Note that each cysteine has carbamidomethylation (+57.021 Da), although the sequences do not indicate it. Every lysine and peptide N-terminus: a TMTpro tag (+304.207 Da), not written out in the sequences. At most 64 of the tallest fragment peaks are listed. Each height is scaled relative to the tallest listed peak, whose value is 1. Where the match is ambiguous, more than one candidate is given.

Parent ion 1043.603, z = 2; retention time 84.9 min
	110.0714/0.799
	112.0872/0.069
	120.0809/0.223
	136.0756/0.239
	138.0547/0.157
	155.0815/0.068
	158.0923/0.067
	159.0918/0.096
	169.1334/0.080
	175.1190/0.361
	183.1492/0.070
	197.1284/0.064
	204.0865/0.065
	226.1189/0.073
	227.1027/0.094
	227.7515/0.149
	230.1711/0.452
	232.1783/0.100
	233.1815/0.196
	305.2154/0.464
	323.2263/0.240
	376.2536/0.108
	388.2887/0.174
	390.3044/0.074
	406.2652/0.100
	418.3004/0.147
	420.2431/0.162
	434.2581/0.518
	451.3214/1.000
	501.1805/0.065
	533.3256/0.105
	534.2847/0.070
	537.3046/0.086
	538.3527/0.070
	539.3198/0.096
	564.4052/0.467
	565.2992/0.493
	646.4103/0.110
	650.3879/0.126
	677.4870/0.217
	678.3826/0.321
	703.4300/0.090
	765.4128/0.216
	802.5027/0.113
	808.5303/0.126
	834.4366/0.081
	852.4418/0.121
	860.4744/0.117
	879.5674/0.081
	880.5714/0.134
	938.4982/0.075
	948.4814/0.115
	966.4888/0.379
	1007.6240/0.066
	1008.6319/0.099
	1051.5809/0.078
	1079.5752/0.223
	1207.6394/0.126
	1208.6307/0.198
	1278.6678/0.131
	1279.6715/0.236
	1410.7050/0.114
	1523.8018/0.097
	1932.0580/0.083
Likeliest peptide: EMISSNIQAMIIK
Confidence: almost certain, 99%
PTMs: only the fixed ones
Calculated monoisotopic mass: 2085.1823 Da
Share of listed intensity explained: 48%
Cleavages seen: 12 of 12
Source protein: Diphthine--ammonia ligase (DPH6, Q7L8W6)
Residues: 152-164
Species: Homo sapiens
What each peak is:
451.3214  y1
434.2581  b1
565.2992  b2
564.4052  y2
305.2154  whole tag
966.4888  b6
678.3826  b3
1079.5752  b7
677.4870  y3
765.4128  b4
1278.6678  b9
650.3879  a3
1207.6394  b8
808.5303  y4
852.4418  b5
948.4814  b6-H2O
406.2652  a1
537.3046  a2
879.5674  y5
834.4366  b5-H2O
1051.5809  a7
938.4982  a6
1007.6240  y6

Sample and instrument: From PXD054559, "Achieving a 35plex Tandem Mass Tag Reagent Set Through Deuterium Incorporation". The specimen is from Homo sapiens. Sample conditions: material: cells. enzyme=trypsin. Fragment ions were generated by HCD.